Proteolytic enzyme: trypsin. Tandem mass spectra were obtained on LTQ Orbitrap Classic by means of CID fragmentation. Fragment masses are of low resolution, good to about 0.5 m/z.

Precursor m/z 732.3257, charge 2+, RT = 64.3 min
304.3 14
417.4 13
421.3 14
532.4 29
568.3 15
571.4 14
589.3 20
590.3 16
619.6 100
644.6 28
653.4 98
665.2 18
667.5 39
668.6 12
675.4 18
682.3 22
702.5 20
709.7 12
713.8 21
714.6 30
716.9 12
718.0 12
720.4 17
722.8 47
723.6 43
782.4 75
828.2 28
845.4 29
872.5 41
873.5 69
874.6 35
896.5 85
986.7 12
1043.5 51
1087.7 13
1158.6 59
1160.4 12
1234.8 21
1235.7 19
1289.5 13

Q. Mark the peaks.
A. 304.3 y2, 417.4 y3, 532.4 y4, 619.6 y5, 782.4 y6, 896.5 y7, 1043.5 y8, 1158.6 y9, 653.4 y10²⁺, 421.3 b4, 568.3 b5, 682.3 b6, 845.4 b7, 1160.4 b10, 1289.5 b11, 665.2 b6-NH3

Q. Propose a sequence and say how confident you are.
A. SAFDFNYSDIER
P(correct): 99%